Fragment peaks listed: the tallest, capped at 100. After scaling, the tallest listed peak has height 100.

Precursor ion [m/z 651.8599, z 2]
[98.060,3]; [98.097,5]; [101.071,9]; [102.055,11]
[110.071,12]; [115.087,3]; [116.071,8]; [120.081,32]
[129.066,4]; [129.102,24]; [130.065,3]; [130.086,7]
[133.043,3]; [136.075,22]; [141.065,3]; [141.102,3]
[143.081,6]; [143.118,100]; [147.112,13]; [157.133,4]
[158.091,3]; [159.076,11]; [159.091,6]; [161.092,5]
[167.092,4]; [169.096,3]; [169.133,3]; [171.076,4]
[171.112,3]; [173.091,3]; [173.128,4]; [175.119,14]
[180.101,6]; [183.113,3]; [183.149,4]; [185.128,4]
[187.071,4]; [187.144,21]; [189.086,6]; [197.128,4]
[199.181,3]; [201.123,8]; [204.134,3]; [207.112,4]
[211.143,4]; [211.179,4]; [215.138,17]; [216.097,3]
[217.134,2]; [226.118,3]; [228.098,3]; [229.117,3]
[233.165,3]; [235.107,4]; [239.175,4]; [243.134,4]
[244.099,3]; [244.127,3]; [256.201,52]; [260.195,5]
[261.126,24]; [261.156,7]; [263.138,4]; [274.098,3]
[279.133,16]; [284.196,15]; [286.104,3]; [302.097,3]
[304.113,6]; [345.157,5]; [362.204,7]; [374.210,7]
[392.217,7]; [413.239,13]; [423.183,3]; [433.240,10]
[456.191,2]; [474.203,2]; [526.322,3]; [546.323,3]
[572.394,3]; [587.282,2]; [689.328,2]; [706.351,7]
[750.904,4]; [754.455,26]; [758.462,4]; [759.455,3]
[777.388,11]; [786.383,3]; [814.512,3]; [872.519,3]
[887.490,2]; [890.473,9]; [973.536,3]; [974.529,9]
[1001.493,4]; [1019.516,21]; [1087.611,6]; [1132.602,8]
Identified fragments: 147.112 (y1) | 261.156 (y2) | 362.204 (y3) | 433.240 (y4) | 546.323 (y5) | 706.351 (y6) | 777.388 (y7) | 890.473 (y8) | 1019.516 (y9) | 1132.602 (y10) | 171.112 (b1) | 284.196 (b2) | 413.239 (b3) | 526.322 (b4) | 129.102 (y1-H2O) | 130.086 (y1-NH3) | 244.127 (y2-NH3) | 689.328 (y6-NH3) | 143.118 (a1) | 256.201 (a2) | 345.157 (int LAC(+57.02)) | 474.203 (int ELAC(+57.02)) | 102.055 (immonium E) | 133.043 (immonium C(cam))
Putative IDs: {"(+57.02)-ILELAC(+57.02)IATNK": "85%"}
Formula: C56H99N15O18S; Theoretical neutral mass: 1301.7013 Da; Mass error: +3.0 ppm; Bond coverage: 10 of 10; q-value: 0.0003; Protein match: Serine hydroxymethyltransferase (PTTT1_LOCUS3759, A0A8J9SY72); Organism: Phaeodactylum tricornutum; Measured neutral mass: 1301.705 Da

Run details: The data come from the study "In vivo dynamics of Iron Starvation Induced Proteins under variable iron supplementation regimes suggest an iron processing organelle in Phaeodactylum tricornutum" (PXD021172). Sample origin: Phaeodactylum tricornutum. Sample conditions: material: cells. Enzymatic digestion was performed using trypsin. Acquisition instrument: Q Exactive Plus.